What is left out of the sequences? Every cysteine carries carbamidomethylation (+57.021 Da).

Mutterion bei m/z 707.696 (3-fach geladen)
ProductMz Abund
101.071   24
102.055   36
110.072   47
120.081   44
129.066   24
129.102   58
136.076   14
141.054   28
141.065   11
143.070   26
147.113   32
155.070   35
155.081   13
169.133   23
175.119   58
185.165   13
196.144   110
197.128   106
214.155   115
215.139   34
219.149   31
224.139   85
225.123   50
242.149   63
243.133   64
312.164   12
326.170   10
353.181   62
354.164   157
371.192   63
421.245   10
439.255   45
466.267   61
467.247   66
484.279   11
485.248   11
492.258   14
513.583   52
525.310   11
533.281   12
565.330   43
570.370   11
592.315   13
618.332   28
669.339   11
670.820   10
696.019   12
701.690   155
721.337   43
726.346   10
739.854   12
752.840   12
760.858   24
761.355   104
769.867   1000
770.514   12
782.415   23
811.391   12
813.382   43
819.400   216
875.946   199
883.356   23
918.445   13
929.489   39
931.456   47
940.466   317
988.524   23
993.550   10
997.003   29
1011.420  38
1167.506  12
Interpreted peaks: 175.119 is y(1), 813.382 is y(6), 485.248 is y(7) 2+, 670.820 is y(10) 2+, 721.337 is y(11) 2+, 769.867 is y(12) 2+, 819.400 is y(13) 2+, 875.946 is y(14) 2+, 940.466 is y(15) 2+, 997.003 is y(16) 2+, 242.149 is b(2), 371.192 is b(3), 484.279 is b(4), 760.858 is y(12)-H2O 2+, 761.355 is y(12)-NH3 2+, 931.456 is y(15)-H2O 2+, 224.139 is b(2)-H2O, 225.123 is b(2)-NH3, 353.181 is b(3)-H2O, 354.164 is b(3)-NH3, 466.267 is b(4)-H2O, 467.247 is b(4)-NH3, 565.330 is b(5)-H2O, 101.071 is a(1), 214.155 is a(2), 701.690 is prec-H2O 3+, 169.133 is internal VP-CO, 197.128 is internal VP, 215.139 is internal LE-CO, 243.133 is internal LE, 439.255 is internal ELVP, 102.055 is imm(E), 110.072 is imm(H)
Putative peptide: QLELVPTQNERPIHMCR
Confidence: 99%
Chemical formula: C89H149N29O27S2 | Share of listed intensity explained: 80% | Protein's organism: Homo sapiens | Measured neutral mass: 2120.066 Da | Order taken from the database: Q8-E10, P12-C16

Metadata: Sample: Homo sapiens. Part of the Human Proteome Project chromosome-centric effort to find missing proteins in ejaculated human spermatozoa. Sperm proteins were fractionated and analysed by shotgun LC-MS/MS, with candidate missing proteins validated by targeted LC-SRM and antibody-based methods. Recorded for this sample: material: ejaculated spermatozoa. Proteins were proteolysed with trypsin. Peptide fragmentation: HCD.